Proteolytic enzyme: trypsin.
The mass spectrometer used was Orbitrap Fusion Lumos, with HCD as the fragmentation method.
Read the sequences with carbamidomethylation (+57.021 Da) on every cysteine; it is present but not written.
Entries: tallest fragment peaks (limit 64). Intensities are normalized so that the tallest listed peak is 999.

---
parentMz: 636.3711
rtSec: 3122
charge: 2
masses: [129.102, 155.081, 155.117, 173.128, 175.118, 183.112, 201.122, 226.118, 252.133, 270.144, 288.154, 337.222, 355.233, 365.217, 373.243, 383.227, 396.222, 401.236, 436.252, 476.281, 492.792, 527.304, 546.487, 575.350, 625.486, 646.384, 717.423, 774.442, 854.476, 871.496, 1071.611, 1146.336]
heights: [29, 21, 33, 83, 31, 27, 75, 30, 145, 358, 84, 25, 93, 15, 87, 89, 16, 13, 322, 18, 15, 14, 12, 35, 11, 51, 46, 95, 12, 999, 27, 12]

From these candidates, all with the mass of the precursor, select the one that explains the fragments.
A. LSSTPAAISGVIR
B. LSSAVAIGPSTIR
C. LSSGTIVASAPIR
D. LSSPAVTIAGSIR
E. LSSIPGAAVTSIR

The peptide is LSSIPGAAVTSIR (E).

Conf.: 0.99
Peak assignments:
871.50 y9
270.14 b3-H2O
436.25 y9^2
774.44 y8
383.23 b4-H2O
373.24 a4
288.15 b3
173.13 a2
201.12 b2
646.38 y6
717.42 y7
575.35 y5
175.12 y1
226.12 int PGA
1071.61 y11
183.11 b2-H2O
155.08 int PG
476.28 y4
396.22 int PGAAV
492.79 y10^2
527.30 y11-H2O^2
401.24 b4
854.48 y9-NH3